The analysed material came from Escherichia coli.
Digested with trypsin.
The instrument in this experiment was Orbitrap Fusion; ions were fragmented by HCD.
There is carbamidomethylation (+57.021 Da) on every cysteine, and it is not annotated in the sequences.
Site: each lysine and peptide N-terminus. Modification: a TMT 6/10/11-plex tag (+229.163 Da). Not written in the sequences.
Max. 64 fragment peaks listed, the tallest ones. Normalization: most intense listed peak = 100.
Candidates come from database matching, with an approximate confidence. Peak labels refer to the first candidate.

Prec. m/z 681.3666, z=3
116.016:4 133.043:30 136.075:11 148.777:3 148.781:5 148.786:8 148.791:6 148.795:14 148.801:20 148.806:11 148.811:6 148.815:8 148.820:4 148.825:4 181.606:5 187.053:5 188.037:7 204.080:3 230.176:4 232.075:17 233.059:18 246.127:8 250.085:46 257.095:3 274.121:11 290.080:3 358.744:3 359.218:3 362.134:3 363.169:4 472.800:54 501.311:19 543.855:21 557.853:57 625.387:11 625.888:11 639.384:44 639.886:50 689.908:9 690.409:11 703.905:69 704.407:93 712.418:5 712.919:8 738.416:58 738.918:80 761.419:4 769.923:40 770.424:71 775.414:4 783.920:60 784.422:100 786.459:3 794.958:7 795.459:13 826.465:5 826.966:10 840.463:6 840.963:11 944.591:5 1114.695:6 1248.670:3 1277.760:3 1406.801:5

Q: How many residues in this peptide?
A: 13 residues in total.

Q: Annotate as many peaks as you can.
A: Imm-C(cam) = 133.043, Imm-Y = 136.075, y2-H2O = 232.075, y2 = 250.085, b2^2 = 358.744, b1 = 359.218, y3 = 363.169, b4^2 = 472.800, b5^2 = 501.311, b6^2 = 557.853, b7^2 = 639.384, b7^2+i = 639.886, b8^2 = 703.905, b8^2+i = 704.407, b9-NH3^2 = 775.414, b9^2 = 783.920, b9^2+i = 784.422, b10^2 = 840.463, b10^2+i = 840.963, b4 = 944.591, b6 = 1114.695, b7 = 1277.760, b8 = 1406.801

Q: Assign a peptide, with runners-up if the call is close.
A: EKLDGLYECILCA (99%)